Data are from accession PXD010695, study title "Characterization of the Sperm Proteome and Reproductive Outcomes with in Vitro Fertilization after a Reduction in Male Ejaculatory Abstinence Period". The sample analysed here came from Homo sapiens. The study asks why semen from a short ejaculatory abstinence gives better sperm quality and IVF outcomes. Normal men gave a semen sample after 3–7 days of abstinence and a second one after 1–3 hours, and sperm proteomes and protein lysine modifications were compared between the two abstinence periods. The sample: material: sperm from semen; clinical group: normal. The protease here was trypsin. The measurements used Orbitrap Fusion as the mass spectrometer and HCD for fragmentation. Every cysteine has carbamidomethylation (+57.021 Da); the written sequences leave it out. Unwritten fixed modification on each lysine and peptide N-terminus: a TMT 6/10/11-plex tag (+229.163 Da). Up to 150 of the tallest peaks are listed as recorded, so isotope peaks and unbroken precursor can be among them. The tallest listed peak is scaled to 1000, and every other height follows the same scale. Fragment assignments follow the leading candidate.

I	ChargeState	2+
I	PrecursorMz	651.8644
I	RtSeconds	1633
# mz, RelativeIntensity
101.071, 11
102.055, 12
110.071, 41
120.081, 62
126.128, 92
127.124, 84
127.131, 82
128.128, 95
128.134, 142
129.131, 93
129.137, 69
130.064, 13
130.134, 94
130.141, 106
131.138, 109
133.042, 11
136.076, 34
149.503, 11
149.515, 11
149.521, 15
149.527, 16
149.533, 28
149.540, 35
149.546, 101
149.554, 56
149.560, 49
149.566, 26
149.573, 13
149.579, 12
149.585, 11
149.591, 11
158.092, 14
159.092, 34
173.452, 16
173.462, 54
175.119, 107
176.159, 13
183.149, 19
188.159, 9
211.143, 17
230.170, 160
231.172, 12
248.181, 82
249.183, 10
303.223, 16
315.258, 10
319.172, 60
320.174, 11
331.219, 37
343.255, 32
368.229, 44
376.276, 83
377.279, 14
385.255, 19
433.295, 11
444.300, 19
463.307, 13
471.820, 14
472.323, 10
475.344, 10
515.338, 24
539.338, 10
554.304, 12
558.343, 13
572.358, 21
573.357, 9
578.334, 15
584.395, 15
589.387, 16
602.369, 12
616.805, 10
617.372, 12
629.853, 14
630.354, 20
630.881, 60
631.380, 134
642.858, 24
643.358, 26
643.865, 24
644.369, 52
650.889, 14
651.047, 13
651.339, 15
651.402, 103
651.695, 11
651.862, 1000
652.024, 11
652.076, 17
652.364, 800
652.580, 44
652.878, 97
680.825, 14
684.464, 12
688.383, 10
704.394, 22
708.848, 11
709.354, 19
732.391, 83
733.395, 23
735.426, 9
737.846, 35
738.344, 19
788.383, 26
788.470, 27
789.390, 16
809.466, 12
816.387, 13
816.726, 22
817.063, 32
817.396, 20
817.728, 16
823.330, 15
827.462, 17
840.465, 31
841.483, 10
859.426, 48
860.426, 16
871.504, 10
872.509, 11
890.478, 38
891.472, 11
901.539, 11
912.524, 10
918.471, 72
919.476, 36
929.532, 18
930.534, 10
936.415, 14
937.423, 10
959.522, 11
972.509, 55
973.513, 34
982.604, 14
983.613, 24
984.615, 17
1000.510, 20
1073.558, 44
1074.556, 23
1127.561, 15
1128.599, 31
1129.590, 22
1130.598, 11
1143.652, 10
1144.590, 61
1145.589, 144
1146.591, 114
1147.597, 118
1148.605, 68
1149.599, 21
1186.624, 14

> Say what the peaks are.
175.119: y1 +R
385.255: y3 +PL
788.383: y6 +GCW
859.426: y7 +A
972.509: y8 +L
331.219: b1 +T
444.300: b2 +L
515.338: b3 +A
572.358: b4 +G
732.391: b5 +C
918.471: b6 +W
1128.599: b8 +PL
158.092: y1-NH3
368.229: y3-NH3
554.304: y4-NH3
303.223: a1
704.394: a5
890.478: a6
642.858: prec-H2O++
643.358: prec-NH3++
651.862: prec++
133.042: immonium C(cam)
159.092: immonium W
230.170: cleaved tag
126.128: reporter ion
127.124: reporter ion
127.131: reporter ion
128.128: reporter ion
128.134: reporter ion
129.131: reporter ion
129.137: reporter ion
130.134: reporter ion
130.141: reporter ion
131.138: reporter ion
231.172: cleaved tag isotope
573.357: b4 isotope
643.865: prec-NH3++ isotope
652.364: prec++ isotope
733.395: b5 isotope
789.390: y6 isotope
860.426: y7 isotope
919.476: b6 isotope
973.513: y8 isotope

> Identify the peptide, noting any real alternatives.
TLAGCWPLR (almost certain, 99%)

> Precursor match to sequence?
Error in ppm: +1.9 (calculated m/z 651.8631).

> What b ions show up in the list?
b1, b2, b3, b4, b5, b6 and b8.

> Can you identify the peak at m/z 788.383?
m/z: 788.383 | Ion: y6 | Description: the last 6 residues (GCWPLR), charge 1+